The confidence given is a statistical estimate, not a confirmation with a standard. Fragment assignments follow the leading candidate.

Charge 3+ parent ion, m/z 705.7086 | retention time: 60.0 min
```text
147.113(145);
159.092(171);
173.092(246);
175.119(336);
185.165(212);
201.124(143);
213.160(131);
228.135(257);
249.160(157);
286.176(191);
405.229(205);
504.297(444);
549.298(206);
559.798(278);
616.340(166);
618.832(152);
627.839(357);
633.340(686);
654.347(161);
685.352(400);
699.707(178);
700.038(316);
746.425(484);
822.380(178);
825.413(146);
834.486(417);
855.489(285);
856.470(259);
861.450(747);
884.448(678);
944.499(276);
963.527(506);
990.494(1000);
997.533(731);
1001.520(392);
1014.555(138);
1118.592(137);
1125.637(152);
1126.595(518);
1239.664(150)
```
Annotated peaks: 175.119 is y1, 228.135 is b2, 405.229 is y3, 504.297 is y4, 559.798 is y9^2+, 616.340 is y10^2+, 618.832 is b10-H2O^2+, 627.839 is b10^2+, 633.340 is y5, 685.352 is b11^2+, 699.707 is precursor-H2O^3+, 700.038 is precursor-NH3^3+, 746.425 is y6, 861.450 is y7, 884.448 is b7, 944.499 is y15^2+, 990.494 is y8, 997.533 is b8, 1001.520 is y16^2+, 1118.592 is y9, 1125.637 is b9
Peptide: LNELREELKEDLEVVMR, 0.99
Mods: none
Precursor error: -0.1 ppm
Matched intensity: 66%
Bond coverage: 11 of 16
Organism: Photorhabdus laumondii
Residues whose order the peaks leave open: E3-E7, V15-M16

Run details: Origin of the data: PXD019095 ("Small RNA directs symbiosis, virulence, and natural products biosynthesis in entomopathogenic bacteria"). Sampled organism(s): Photorhabdus laumondii. The sample was digested using trypsin. Data acquired on Q Exactive.